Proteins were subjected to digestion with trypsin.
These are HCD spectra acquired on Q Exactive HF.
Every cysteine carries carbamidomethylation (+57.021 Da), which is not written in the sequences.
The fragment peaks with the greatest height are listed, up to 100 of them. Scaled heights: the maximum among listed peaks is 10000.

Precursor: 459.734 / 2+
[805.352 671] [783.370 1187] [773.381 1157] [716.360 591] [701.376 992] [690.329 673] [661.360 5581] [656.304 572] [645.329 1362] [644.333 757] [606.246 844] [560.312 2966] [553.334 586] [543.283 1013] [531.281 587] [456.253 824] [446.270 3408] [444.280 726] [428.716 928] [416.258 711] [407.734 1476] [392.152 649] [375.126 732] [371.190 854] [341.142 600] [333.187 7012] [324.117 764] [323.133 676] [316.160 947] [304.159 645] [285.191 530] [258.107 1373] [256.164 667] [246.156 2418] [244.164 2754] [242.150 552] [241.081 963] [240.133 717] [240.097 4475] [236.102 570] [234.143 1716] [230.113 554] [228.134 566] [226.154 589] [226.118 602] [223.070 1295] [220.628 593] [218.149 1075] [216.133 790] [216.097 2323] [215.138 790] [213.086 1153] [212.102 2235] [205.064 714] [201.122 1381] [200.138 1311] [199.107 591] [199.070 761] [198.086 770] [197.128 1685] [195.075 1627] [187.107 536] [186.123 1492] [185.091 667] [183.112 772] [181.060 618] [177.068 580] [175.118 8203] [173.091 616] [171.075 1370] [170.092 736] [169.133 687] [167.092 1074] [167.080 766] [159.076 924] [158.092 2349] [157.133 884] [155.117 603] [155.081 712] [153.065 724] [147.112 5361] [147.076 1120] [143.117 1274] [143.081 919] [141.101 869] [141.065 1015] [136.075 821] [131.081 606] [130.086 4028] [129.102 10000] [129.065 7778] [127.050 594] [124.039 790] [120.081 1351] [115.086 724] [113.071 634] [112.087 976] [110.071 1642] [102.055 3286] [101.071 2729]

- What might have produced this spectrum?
  * EQTNISAR (high, 99%)

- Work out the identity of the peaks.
  175.118 -> y1 | 246.156 -> y2 | 333.187 -> y3 | 446.270 -> y4 | 560.312 -> y5 | 661.360 -> y6 | 258.107 -> b2 | 158.092 -> y1-NH3 | 316.160 -> y3-NH3 | 543.283 -> y5-NH3 | 644.333 -> y6-NH3 | 240.097 -> b2-H2O | 241.081 -> b2-NH3 | 341.142 -> b3-H2O | 102.055 -> a1 | 230.113 -> a2 | 101.071 -> immonium Q | 112.087 -> immonium R-NH3

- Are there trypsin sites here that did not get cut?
  No, none.

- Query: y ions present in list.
  y1, y2, y3, y4, y5 and y6.